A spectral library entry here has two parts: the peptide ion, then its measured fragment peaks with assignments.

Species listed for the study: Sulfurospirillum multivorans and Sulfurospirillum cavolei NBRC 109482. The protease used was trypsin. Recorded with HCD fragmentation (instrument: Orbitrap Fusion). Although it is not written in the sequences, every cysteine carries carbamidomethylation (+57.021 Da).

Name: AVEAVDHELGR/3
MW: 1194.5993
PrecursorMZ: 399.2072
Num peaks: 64
129.1025 31
130.0865 6
136.0759 30
143.1181 100 a2
147.1130 9
155.0817 8
157.1338 6
158.0926 8 y1-NH3
171.1130 26 b2
173.0923 19 int EA-CO
175.1192 30 y1
181.0975 4
183.0768 8 int EA-H2O
201.0873 20 int EA
201.1236 7 int VE-CO
215.1393 5
225.0985 4 int DH-CO
229.1187 5 int VE
232.1118 5
232.1408 11 y2
233.1652 10
234.1452 10
249.1600 7
253.0935 8 int DH
254.1503 4
261.0906 7
267.1090 4 int HE
274.1877 11
304.1620 16
306.1670 35 y5²⁺
345.2249 23 y3
354.6753 6 y6-H2O²⁺
363.6806 20 y6²⁺
371.1750 4
382.1365 5 int DHE
389.1859 9
404.2100 4 y7-H2O²⁺
413.2150 13 y7²⁺
434.2188 23
448.7337 14 y8²⁺
458.2077 6
474.2681 32 y4
495.2447 6
502.2705 6
504.2500 23 y9-H2O²⁺
506.2372 4
513.2554 8 y9²⁺
519.2784 5
520.2817 7
535.2194 9
535.2668 25
536.2219 12
588.2940 7
606.3045 10
611.3275 39 y5
634.3359 5
648.3046 4
649.3066 10
663.2753 4
675.3260 12
683.3458 8
726.3549 35 y6
825.4237 10 y7
896.4612 4 y8
Confidence in the match: almost certain, 99%

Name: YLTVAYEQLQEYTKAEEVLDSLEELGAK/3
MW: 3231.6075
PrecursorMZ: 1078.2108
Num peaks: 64
120.0808 23
129.1022 45 y1-H2O
136.0756 59 immonium Y
147.1128 23 y1
173.1283 22
173.4493 19
173.4540 100
175.1189 12
183.1493 20
201.1233 22 y2-NH3
211.1440 10
215.1388 12 int LT
218.1497 11 y2
242.1498 10 int QL
242.1866 9
249.1596 59 a2
272.1603 12 int TVA
275.1713 28 y3
277.1545 40 b2
298.1760 9
341.2183 14
343.1610 10
360.1917 44 b3-H2O
371.1920 19 int EQL
378.2021 29 b3
385.1902 13
388.2547 10 y4
431.2290 11
432.1547 12
445.2770 12
456.2277 14
456.2815 11
459.2610 14 b4-H2O
468.2455 19
503.2835 14
517.2977 12 y5
520.3126 9
530.2982 12 b5-H2O
608.3405 11
646.3406 16 y6
759.4253 10 y7
846.4590 28 y8
907.3964 17
961.4858 46 y9
962.2472 22
980.2537 9
980.7579 13
1074.5679 34 y10
1133.0798 15 y20²⁺
1155.2479 15
1166.5798 11
1173.6367 16 y11
1197.1067 17 y21²⁺
1252.6265 12 y22-H2O²⁺
1261.6301 26 y22²⁺
1266.6742 18
1302.6807 17 y12
1338.6544 39 b11
1343.1605 46 y23²⁺
1378.6805 49 y24²⁺
1428.2115 17 y25²⁺
1431.7203 11 y13
1478.7386 28 y26²⁺
1502.7585 13 y14
Confidence in the match: almost certain, 99%

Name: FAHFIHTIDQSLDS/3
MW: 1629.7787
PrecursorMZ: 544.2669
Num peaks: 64
106.0499 88 y1
110.0713 50 immonium H
116.0342 14
117.0910 12
120.0808 49 immonium F
129.1022 35
136.0756 16
144.1019 21
147.1128 17
157.1335 13
173.1284 51 int SL-CO
185.1648 13
186.0397 12
187.1441 11
191.1179 16 a2
198.0872 12
201.1233 39 int SL
203.0662 100 y2-H2O
219.1127 11 b2
221.0767 97 y2
225.1023 13
229.1181 27 int ID
244.0927 17 int DQ
285.1344 10 int HF
312.1342 11
313.1141 23 int DQS-H2O
316.1498 13 y3-H2O
331.1248 12 int DQS
356.1714 53 b3
377.1951 13 b6²⁺
389.2288 18
418.7137 18 b7-H2O²⁺
427.7189 37 b7²⁺
432.7213 23
470.2632 15
484.2613 12 b8²⁺
496.7512 19
503.2404 23 b4
527.3062 16
531.2620 33
540.2674 15
541.7747 69 b9²⁺
550.2878 34
591.8063 15
596.7986 11 b10-H2O²⁺
605.8043 55 b10²⁺
616.3248 25 b5
626.8101 12
631.3097 13
631.8080 15
640.3149 92 b11-H2O²⁺
649.3203 43 b11²⁺
737.3838 21
753.3839 22 b6
777.4506 19
808.4211 15
836.4204 13 b7-H2O
854.4329 17 b7
875.4420 19
879.4561 10
924.4570 11
949.5057 13 b8-H2O
967.5151 18 b8
1082.5422 29 b9
Confidence in the match: almost certain, 99%

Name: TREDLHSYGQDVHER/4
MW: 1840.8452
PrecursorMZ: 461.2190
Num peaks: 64
110.0714 9 immonium H
129.1024 7
136.0758 18 immonium Y
147.1130 4
166.0613 7
175.1191 27 y1
186.0875 4 int GQ
221.1141 60 y3²⁺
223.1079 38 int SY-CO
223.1553 4 int LH-CO
233.1650 5
237.1348 5 int VH
241.1297 6 b2-NH3
251.1029 9 int SY
251.1505 11 int LH
270.6482 49 y4²⁺
284.0879 4
301.1145 6 int GQD
304.1619 36 y2
340.6775 5
362.6909 18
376.6883 17 b6²⁺
402.2464 6
403.8518 5
406.2069 4
409.8553 11 y10³⁺
411.1991 11 b7-H2O²⁺
420.2046 19 b7²⁺
424.1947 4 y3-NH3
430.2415 8
430.7191 8
441.2212 75 y3
441.5465 5
447.5501 6 y11³⁺
451.7303 4
456.7167 11 precursor-H2O⁴⁺
456.9672 9 precursor-NH3⁴⁺
464.1785 5 int YGQD
478.7336 5
487.7390 5
492.7313 8 b8-H2O²⁺
501.7366 5 b8²⁺
502.2269 100 b4
530.2471 16 b9²⁺
530.3053 5
538.7607 14
540.2898 16 y4
545.7502 14 y9²⁺
580.2792 4
585.2713 4 b10-H2O²⁺
594.2769 11 b10²⁺
601.3431 4
615.3109 45 b5
642.7853 14 b11-H2O²⁺
651.7905 37 b11²⁺
655.3173 19 y5
661.3890 7
688.2702 4
752.3703 13 b6
783.3760 4 y6
808.4594 4
823.3703 4 y7-NH3
839.4028 4 b7
840.3982 26 y7
Confidence in the match: almost certain, 99%